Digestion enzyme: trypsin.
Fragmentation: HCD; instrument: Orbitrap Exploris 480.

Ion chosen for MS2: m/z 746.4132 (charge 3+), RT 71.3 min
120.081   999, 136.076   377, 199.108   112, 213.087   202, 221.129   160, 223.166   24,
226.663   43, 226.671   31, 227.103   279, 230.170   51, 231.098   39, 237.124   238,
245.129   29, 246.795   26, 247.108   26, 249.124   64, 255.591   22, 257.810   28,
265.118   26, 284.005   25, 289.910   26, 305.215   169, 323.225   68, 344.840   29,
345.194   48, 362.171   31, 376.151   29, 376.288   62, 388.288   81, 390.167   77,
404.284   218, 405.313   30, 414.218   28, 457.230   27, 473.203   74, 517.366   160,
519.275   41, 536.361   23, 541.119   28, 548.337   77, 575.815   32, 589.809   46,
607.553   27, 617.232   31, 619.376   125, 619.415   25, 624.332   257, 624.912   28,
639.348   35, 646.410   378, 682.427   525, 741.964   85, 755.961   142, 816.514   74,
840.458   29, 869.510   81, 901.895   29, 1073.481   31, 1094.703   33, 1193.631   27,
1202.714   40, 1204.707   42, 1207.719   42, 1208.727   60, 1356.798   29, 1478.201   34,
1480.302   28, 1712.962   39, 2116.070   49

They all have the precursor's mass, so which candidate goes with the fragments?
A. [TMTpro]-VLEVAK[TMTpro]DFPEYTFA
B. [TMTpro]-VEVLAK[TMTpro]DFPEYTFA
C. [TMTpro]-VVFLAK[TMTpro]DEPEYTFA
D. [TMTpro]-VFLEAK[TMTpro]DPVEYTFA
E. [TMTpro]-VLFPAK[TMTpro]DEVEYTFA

Candidate A, [TMTpro]-VLEVAK[TMTpro]DFPEYTFA. Matched b and y fragment ions: 8 for A, 6 for B, 3 for C, 2 for D and 3 for E.

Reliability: 99%
Marked peaks:
y2: 237.124
b1: 404.284
b2: 517.366
b3: 646.410
b5: 816.514
b6²⁺: 624.912
b7²⁺: 682.427
b8²⁺: 755.961
a1: 376.288
internal-PE-CO: 199.108
internal-TF-CO: 221.129
internal-PE: 227.103
internal-FP: 245.129
internal-YT-H2O: 247.108
internal-TF: 249.124
internal-YT: 265.118
internal-PEY: 390.167
internal-K[TMTpro]D: 548.337
internal-AK[TMTpro]D: 619.376
Imm-F: 120.081
Imm-Y: 136.076
cleaved tag: 305.215